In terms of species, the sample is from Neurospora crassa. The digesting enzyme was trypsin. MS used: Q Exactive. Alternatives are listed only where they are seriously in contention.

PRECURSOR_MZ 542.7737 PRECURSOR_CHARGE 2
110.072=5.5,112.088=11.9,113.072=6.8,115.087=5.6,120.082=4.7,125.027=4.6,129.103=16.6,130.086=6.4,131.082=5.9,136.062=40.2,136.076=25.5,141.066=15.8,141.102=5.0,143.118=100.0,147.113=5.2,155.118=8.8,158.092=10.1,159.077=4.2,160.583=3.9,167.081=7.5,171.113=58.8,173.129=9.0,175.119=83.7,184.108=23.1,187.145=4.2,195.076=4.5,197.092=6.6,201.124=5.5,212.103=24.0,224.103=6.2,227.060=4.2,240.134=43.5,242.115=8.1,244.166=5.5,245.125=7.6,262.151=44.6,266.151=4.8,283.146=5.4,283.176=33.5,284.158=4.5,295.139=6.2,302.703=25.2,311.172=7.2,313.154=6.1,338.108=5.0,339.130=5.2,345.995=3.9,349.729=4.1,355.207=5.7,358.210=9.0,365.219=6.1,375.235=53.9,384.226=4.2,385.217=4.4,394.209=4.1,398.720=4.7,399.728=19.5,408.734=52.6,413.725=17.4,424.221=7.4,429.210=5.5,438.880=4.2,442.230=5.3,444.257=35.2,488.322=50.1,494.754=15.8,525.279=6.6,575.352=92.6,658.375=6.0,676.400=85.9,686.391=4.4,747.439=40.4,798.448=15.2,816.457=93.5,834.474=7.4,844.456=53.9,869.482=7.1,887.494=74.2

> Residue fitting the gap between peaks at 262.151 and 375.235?
The gap comes to 113.084. The residue that fits is leucine or isoleucine (L/I), residue mass 113.084.

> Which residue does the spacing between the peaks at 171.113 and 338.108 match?
The gap is 166.995, which matches serine (S) with phosphorylation, residue mass 166.998.

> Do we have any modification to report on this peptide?
Yes, this peptide carries phosphorylation on S3.

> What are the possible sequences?
VAS[Phospho]ATSLLSR (99%)

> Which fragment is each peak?
112.088  imm. R-NH3
143.118  a2
158.092  y1-NH3
171.113  b2
173.129  internal-SL-CO
175.119  y1
201.124  internal-SL
240.134  b3-H3PO4
245.125  y2-NH3
262.151  y2
311.172  b4-H3PO4
338.108  b3
358.210  y3-NH3
365.219  y7-H2O++
375.235  y3
408.734  y8-H3PO4++
488.322  y4
575.352  y5
676.400  y6
747.439  y7
816.457  y8-H3PO4
887.494  y9-H3PO4

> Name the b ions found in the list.
b2 and b3.

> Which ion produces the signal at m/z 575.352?
The peak at m/z 575.352 is assigned to y5, which represents the last 5 residues (SLLSR), charge 1+.

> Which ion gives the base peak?
The ion a2 accounts for m/z 143.118: the first 2 residues (VA), charge 1+, minus CO.